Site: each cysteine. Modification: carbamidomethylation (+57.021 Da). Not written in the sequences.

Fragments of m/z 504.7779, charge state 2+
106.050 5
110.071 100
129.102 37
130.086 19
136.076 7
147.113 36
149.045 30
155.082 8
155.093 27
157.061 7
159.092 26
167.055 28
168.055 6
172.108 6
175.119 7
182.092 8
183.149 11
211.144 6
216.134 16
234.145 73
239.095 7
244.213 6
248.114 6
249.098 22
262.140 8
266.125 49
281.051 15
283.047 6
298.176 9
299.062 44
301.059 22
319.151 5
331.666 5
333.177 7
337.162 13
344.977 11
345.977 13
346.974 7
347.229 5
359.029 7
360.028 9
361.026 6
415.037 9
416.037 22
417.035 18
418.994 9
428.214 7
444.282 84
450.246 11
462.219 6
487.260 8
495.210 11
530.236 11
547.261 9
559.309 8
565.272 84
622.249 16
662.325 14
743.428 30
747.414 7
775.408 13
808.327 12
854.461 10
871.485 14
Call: HQAIDPISK
Assignment confidence: 99%
PTMs: none
Monoisotopic mass: 1007.5400 Da
Explained intensity: 61%
From protein: Actin-related protein 3, putative (EHI_198930, C4LWT9)
Protein's organism: Entamoeba histolytica
Precursor neutral mass: 1007.541 Da
Labelled peaks:
106.050 5 ?
110.071 100 imm H
129.102 37 y1-H2O
130.086 19 y1-NH3
136.076 7 ?
147.113 36 y1
149.045 30 ?
155.082 8 ?
155.093 27 ?
157.061 7 ?
159.092 26 ?
167.055 28 ?
168.055 6 ?
172.108 6 ?
175.119 7 ?
182.092 8 ?
183.149 11 PI-CO internal
211.144 6 PI internal
216.134 16 y2-H2O
234.145 73 y2
239.095 7 ?
244.213 6 ?
248.114 6 b2-H2O
249.098 22 b2-NH3
262.140 8 ?
266.125 49 b2
281.051 15 ?
283.047 6 ?
298.176 9 PIS internal
299.062 44 ?
301.059 22 ?
319.151 5 b3-H2O
331.666 5 b6++
333.177 7 ?
337.162 13 b3
344.977 11 ?
345.977 13 ?
346.974 7 ?
347.229 5 y3
359.029 7 ?
360.028 9 ?
361.026 6 ?
415.037 9 ?
416.037 22 ?
417.035 18 ?
418.994 9 ?
428.214 7 QAID internal
444.282 84 y4
450.246 11 b4
462.219 6 ?
487.260 8 ?
495.210 11 ?
530.236 11 ?
547.261 9 b5-H2O
559.309 8 y5
565.272 84 b5
622.249 16 ?
662.325 14 b6
743.428 30 y7
747.414 7 a7
775.408 13 b7
808.327 12 ?
854.461 10 y8-NH3
871.485 14 y8

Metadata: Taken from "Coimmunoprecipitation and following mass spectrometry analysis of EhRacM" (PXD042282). Sample origin: Entamoeba histolytica HM-1:IMSS. The study asks which proteins bind the Rho small GTPase EhRacM, a negative regulator of macropinocytosis in Entamoeba histolytica. HA-tagged EhRacM and an empty HA vector (mock) were expressed in trophozoites, crosslinked, and immunoprecipitated with anti-HA. Three independent co-IP pairs were analysed by shotgun proteomics. Sample details: strain: HM-1:IMSS; material: trophozoites; genotype: empty vector (pEhEx-HA mock); treatment: DSP crosslinking; medium: BIS medium; extract: anti-HA co-immunoprecipitation eluate. Peptides were generated by digestion with trypsin. Acquired on Orbitrap Fusion Lumos.